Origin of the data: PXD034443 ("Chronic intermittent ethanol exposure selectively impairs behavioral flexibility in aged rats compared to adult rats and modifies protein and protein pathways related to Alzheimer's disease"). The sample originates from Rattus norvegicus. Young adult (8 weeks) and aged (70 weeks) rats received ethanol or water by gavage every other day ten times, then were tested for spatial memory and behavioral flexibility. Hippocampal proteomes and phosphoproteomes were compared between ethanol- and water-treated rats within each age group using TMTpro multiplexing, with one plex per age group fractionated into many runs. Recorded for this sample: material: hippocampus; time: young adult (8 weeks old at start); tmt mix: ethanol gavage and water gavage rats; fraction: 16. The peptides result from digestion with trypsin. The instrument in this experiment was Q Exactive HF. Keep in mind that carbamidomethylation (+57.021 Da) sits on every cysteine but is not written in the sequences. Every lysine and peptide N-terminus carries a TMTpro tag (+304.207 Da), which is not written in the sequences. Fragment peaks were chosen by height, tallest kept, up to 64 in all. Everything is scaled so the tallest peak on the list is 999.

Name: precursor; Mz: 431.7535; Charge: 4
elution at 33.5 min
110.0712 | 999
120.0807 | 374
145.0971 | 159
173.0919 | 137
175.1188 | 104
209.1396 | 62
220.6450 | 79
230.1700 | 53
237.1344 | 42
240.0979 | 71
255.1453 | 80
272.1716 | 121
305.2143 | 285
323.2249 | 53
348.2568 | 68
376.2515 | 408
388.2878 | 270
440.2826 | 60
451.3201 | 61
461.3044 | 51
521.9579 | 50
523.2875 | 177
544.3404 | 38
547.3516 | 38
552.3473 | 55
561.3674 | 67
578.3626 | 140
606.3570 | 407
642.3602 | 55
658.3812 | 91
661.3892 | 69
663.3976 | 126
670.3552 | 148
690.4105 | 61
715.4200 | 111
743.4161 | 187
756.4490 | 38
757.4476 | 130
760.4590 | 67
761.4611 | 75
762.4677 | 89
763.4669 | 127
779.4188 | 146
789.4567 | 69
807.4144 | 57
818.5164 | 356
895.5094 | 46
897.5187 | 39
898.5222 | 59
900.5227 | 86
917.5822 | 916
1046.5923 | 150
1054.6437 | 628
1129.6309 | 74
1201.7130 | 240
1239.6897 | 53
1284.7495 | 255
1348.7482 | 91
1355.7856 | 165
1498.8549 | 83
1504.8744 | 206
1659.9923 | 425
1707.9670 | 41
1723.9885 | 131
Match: AM[Oxidation]FHVNKPR
How sure: 99%
Calculated mass: 1722.9849 Da
Backbone bonds with an ion: 7 of 8
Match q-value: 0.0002
Species: Rattus norvegicus
Stretches of unproven order: N6-K7
Fragment annotation:
110.0712 imm. H
917.5822 y5
1054.6437 y6
376.2515 b1
606.3570 b3-CH4SO
120.0807 imm. F
818.5164 y4
305.2143 intact tag
1284.7495 y8-CH4SO
1201.7130 y7
743.4161 b4-CH4SO
523.2875 b2
670.3552 b3
779.4188 a4
1723.9885 p
272.1716 y2
175.1188 y1
1348.7482 y8
255.1453 y2-NH3
348.2568 a1
209.1396 int HV-CO
807.4144 b4
642.3602 a3
237.1344 int HV
547.3516 int NK